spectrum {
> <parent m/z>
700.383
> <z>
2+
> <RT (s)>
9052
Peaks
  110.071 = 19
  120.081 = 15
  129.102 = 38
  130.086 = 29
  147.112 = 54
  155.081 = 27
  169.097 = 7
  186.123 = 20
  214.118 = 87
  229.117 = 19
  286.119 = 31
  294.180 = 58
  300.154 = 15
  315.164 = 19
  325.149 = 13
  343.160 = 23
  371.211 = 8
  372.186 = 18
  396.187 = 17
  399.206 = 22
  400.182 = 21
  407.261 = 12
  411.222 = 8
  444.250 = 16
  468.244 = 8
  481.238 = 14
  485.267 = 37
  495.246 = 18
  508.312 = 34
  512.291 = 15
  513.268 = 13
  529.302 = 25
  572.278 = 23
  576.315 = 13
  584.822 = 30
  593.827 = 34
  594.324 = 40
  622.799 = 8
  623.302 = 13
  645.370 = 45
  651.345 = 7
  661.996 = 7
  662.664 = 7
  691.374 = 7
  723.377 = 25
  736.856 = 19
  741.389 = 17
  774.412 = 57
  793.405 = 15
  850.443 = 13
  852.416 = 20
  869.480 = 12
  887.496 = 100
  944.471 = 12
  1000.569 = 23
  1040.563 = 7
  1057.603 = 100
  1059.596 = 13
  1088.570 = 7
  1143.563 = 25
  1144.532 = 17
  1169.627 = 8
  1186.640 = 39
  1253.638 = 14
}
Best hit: GGVEGILEHTLFK (high, 99%)
Elemental formula: C64H102N16O19
Monoisotopic mass: 1398.7507 Da
Matched intensity: 73%
Observed mass: 1398.751 Da
Order taken from the database: G1-V3
Labelled peaks:
110.071: imm H
120.081: imm F
129.102: y1-H2O
130.086: y1-NH3
147.112: y1
186.123: a3
214.118: b3
229.117: internal-VE
294.180: y2
300.154: internal-EGI
315.164: a4
325.149: b4-H2O
343.160: b4
372.186: a5
400.182: b5
407.261: y3
444.250: y7^2+
481.238: internal-LEHT
485.267: a6
508.312: y4
513.268: b6
529.302: y9^2+
584.822: y10-H2O^2+
593.827: y10^2+
594.324: y10^2+ isotope
645.370: y5
691.374: prec-H2O^2+
774.412: y6
869.480: y7-H2O
887.496: y7
1000.569: y8
1040.563: y9-NH3
1057.603: y9
1088.570: b11-H2O
1169.627: y10-NH3
1186.640: y10
1253.638: b12

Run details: In terms of species, the sample is from Homo sapiens. Recorded for this sample: strain: K562; treatment: none (nuclear proteome); extract: nuclear extract, FASP digest; method: label-free, SAX fractionation; fraction: SAX pH 5. The peptide ions were fragmented by HCD.